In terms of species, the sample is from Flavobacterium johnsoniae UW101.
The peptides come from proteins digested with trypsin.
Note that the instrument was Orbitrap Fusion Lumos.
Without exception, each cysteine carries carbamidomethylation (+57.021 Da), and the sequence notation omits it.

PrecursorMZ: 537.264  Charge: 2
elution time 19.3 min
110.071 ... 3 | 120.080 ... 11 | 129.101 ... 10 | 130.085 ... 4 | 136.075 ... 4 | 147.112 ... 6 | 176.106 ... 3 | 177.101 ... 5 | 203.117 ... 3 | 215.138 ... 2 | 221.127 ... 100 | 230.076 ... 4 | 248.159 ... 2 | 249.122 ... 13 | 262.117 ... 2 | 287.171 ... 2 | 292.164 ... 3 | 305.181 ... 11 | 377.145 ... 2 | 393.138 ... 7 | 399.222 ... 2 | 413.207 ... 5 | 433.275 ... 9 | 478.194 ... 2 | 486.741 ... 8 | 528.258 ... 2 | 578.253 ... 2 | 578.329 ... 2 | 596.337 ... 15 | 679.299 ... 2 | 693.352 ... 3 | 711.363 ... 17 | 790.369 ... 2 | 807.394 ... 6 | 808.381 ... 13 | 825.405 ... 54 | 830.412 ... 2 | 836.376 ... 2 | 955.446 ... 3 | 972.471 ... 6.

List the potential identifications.
TFNDYKGTK
ID confidence: firm

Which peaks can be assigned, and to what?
[(120.080, "immonium F"), (129.101, "y1-18"), (130.085, "y1-17"), (136.075, "immonium Y"), (147.112, "y1"), (221.127, "a2"), (230.076, "internal-ND"), (248.159, "y2"), (249.122, "b2"), (262.117, "internal-FN"), (287.171, "y3-18"), (292.164, "internal-YK"), (305.181, "y3"), (377.145, "internal-FND"), (393.138, "internal-NDY"), (413.207, "y7(2+)"), (433.275, "y4"), (478.194, "b4"), (486.741, "y8(2+)"), (528.258, "precursor-18(2+)"), (578.329, "y5-18"), (596.337, "y5"), (693.352, "y6-18"), (711.363, "y6"), (807.394, "y7-18"), (808.381, "y7-17"), (825.405, "y7"), (955.446, "y8-17"), (972.471, "y8")]

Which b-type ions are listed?
b2 and b4.